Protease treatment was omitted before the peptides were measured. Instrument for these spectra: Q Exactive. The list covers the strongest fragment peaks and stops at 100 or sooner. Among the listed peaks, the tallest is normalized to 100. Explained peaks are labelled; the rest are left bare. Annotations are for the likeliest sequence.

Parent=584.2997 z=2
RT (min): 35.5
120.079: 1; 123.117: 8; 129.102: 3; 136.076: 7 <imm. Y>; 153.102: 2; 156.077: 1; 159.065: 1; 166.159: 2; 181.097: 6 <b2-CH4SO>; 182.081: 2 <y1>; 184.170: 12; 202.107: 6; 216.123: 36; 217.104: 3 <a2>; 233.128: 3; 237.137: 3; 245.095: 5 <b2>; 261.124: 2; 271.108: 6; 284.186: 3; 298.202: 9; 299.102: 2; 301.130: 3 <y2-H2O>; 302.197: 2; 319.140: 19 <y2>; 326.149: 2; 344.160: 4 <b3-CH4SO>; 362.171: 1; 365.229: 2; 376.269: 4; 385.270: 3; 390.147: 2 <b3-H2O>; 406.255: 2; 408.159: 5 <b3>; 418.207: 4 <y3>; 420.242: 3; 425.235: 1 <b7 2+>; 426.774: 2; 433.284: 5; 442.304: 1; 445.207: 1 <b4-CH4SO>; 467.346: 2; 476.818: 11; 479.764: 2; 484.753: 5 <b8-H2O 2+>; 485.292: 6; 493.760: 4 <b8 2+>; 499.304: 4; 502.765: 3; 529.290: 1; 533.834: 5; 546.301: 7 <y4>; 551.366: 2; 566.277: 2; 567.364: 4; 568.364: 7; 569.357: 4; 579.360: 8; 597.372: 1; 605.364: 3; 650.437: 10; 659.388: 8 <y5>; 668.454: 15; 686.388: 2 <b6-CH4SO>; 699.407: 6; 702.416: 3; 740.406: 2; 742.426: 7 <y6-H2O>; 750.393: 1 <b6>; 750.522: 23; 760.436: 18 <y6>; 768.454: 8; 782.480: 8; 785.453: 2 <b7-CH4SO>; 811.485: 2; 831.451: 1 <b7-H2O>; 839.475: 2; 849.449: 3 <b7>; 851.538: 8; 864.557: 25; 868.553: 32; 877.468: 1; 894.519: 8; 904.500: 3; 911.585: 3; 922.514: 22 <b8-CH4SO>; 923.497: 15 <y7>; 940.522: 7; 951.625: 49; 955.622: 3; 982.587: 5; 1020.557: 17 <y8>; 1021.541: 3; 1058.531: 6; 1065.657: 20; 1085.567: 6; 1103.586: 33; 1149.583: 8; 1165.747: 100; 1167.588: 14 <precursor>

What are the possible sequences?
M(ox)PYTLKVHY
Confidence: 0.99

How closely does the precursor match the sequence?
The calculated m/z comes out at 584.2970, for an error of +4.6 ppm.

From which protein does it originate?
Neutrophil cytosol factor 2 (NCF2, P19878), residues 350 to 358.